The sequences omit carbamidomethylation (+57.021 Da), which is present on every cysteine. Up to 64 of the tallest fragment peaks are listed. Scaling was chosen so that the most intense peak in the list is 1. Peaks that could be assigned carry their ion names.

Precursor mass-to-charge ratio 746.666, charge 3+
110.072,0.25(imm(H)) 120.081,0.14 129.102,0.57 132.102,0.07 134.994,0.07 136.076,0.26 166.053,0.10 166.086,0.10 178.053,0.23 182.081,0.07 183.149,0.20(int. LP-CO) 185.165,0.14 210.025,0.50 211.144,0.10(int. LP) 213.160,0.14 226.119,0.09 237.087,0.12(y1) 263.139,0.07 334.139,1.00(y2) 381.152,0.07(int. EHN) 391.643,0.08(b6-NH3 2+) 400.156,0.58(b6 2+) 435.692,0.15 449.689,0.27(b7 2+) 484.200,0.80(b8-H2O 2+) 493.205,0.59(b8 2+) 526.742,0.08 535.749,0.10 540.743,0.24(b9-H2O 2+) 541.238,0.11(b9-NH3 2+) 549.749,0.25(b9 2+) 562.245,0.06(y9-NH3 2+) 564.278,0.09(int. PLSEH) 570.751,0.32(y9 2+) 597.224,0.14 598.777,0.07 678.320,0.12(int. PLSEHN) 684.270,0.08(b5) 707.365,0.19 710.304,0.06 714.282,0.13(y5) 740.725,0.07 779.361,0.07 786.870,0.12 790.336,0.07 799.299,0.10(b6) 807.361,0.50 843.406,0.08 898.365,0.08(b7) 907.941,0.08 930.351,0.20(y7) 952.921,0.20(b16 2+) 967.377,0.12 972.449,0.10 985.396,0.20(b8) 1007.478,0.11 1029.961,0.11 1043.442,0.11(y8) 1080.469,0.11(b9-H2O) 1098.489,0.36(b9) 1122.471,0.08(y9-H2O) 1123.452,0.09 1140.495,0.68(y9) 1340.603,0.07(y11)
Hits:
1. KCEEHDVSLPLSEHNEPW[Dioxidation] - 0.90
Mods: dioxidation on W18 | Molecular formula: C95H140N26O35S | Bonds covered: 10 of 17 | Source protein: Ganglioside-induced differentiation-associated protein 1 (GDAP1, Q8TB36) | Taxon: Homo sapiens | Neutral mass: 2236.976 Da | Order not shown by the fragments: K1-H5, S12-E13, H14-E16

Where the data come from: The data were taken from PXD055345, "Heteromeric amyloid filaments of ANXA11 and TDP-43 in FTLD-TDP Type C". The sample material stems from Homo sapiens. Conditions of this sample: material: prefrontal cortex, sarkosyl-insoluble filament extract; clinical group: FTLD-TDP type C; extract: sarkosyl-insoluble, chymotrypsin digest; fraction: 3. Proteolysis: chymotrypsin. MS/MS on Q Exactive Plus, fragmentation by HCD.